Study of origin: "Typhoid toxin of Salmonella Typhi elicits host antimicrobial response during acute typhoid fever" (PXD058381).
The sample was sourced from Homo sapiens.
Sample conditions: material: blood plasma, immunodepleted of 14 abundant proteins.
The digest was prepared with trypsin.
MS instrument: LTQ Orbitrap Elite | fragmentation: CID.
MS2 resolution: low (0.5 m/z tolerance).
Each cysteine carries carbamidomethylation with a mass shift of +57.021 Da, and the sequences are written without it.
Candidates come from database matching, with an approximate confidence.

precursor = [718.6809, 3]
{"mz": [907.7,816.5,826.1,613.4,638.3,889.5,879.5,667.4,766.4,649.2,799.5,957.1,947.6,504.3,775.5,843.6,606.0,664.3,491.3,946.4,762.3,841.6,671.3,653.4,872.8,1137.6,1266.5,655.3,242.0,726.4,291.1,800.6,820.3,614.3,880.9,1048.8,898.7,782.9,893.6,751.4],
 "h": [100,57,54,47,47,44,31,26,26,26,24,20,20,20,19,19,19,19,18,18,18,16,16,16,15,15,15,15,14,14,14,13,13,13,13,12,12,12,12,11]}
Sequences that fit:
#1 (fo)-NVVYTCNEGYSLIGNPVAR	35%
Neutral mass: 2153.021 Da
Identified fragments: {"242.0": "b2", "504.3": "b4", "606.0": "b10-H2O(2+)", "613.4": "y6", "614.3": "y6 M+1", "638.3": "y12(2+)", "649.2": "b11-H2O(2+)", "726.4": "y7", "762.3": "b13-H2O(2+)", "766.4": "y14-H2O(2+)", "775.5": "y14(2+)", "826.1": "y15(2+)", "879.5": "b7", "898.7": "y16-H2O(2+)", "907.7": "y16(2+)", "957.1": "y17(2+)"}